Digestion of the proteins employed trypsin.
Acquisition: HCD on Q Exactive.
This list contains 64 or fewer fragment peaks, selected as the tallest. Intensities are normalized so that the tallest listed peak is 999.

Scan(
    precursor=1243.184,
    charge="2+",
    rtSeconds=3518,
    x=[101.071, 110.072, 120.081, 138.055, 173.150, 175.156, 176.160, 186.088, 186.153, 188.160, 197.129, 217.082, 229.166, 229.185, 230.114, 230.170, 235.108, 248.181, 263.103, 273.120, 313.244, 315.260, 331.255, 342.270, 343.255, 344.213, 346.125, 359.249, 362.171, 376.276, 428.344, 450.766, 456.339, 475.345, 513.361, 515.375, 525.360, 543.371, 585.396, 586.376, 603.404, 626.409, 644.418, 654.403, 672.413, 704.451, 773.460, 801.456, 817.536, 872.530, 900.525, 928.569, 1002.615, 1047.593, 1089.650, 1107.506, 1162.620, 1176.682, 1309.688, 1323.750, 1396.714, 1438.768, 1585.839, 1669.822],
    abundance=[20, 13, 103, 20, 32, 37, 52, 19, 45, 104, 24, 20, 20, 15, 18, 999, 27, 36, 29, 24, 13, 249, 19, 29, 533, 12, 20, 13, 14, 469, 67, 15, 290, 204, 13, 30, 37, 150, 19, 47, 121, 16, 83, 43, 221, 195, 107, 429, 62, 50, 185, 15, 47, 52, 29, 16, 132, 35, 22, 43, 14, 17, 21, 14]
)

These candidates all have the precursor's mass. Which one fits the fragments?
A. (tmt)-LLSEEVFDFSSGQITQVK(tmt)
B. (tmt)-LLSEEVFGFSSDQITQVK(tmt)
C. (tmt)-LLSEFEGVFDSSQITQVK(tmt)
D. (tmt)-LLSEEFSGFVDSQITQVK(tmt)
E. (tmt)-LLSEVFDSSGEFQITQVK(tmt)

A, i.e. (tmt)-LLSEEVFDFSSGQITQVK(tmt).

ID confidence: 0.99
Fragment assignments:
101.071,immonium Q
120.081,immonium F
186.088,int. GQ
217.082,int. SE
230.114,int. TQ
230.170,intact tag
235.108,int. FS
263.103,int. FD
273.120,int. SGQ
315.260,a1
343.255,b1
346.125,int. SEE
359.249,y1-NH3
362.171,int. VFD
376.276,y1
428.344,a2
456.339,b2
475.345,y2
515.375,a3
525.360,b3-H2O
543.371,b3
585.396,y3-H2O
586.376,y3-NH3
603.404,y3
644.418,a4
654.403,b4-H2O
672.413,b4
704.451,y4
773.460,a5
801.456,b5
817.536,y5
872.530,a6
900.525,b6
928.569,y6-NH3
1002.615,y7
1047.593,b7
1089.650,y8
1162.620,b8
1176.682,y9
1309.688,b9
1323.750,y10
1396.714,b10
1438.768,y11
1585.839,y12